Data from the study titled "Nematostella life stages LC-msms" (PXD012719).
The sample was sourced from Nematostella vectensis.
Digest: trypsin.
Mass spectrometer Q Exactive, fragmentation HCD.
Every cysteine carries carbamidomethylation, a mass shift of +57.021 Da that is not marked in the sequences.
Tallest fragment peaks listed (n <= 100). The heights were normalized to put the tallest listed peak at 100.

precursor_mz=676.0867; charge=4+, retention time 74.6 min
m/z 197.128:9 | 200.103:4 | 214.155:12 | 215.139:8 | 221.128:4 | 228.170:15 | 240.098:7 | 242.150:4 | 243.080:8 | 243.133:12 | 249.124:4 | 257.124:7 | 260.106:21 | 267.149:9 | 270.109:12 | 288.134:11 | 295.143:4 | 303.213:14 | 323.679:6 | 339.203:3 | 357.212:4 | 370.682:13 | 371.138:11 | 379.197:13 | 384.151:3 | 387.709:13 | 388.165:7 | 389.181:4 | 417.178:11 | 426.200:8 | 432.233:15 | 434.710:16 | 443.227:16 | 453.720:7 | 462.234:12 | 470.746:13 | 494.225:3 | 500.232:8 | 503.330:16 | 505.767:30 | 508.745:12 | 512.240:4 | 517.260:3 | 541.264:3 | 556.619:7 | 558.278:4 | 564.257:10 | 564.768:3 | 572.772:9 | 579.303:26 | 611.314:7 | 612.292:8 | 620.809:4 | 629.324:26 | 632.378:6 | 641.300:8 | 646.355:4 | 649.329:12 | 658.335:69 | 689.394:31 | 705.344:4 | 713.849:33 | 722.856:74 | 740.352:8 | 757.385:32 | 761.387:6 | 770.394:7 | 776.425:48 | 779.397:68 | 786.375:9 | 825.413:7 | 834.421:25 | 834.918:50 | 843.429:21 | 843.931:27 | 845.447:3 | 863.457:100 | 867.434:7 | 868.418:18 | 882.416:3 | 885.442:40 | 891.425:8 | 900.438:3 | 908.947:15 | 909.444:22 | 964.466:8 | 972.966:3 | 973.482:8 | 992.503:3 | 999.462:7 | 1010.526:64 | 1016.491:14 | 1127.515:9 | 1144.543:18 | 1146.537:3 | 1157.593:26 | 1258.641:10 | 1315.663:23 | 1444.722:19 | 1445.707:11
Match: VKENSAQQMQIEGTFFSSGETVKR
Confidence in the match: secure
Modifications: none; Monoisotopic mass: 2700.3177 Da; Intensity explained: 83%
Identified fragments: 200.103 is internal AQ, 214.155 is internal QI-CO, 215.139 is internal IE-CO, 221.128 is internal TF-CO, 228.170 is b2+, 242.150 is internal QI, 243.133 is internal IE, 249.124 is internal TF, 257.124 is internal QQ, 260.106 is internal QM, 267.149 is internal FF-CO, 295.143 is internal FF, 303.213 is y2+, 339.203 is b3-H2O+, 357.212 is b3+, 370.682 is b7-NH3++, 379.197 is b7++, 388.165 is internal QQM, 432.233 is y8++, 434.710 is b8-NH3++, 443.227 is b8++, 500.232 is b9-NH3++, 503.330 is y4+, 505.767 is y9++, 508.745 is b9++, 541.264 is b5-NH3+, 564.257 is b10-NH3++, 572.772 is b10++, 579.303 is y10++, 611.314 is b6-H2O+, 612.292 is b6-NH3+, 620.809 is b11-NH3++, 629.324 is b6+, 632.378 is y5+, 649.329 is y12-H2O++, 658.335 is y12++, 689.394 is y6+, 713.849 is y13-H2O++, 722.856 is y13++, 740.352 is b7-NH3+, 757.385 is b7+, 770.394 is y14-H2O++, 776.425 is y7+, 779.397 is y14++, 834.421 is y15-H2O++, 834.918 is y15-NH3++, 843.429 is y15++, 843.931 is y15++ iso1, 845.447 is y8-H2O+, 863.457 is y8+, 867.434 is b8-H2O+, 868.418 is b8-NH3+, 885.442 is b8+, 900.438 is y16-NH3++, 908.947 is y16++, 909.444 is y16++ iso1, 964.466 is y17-NH3++, 999.462 is b9-NH3+, 1010.526 is y9+, 1016.491 is b9+, 1127.515 is b10-NH3+, 1144.543 is b10+, 1157.593 is y10+, 1258.641 is y11+, 1315.663 is y12+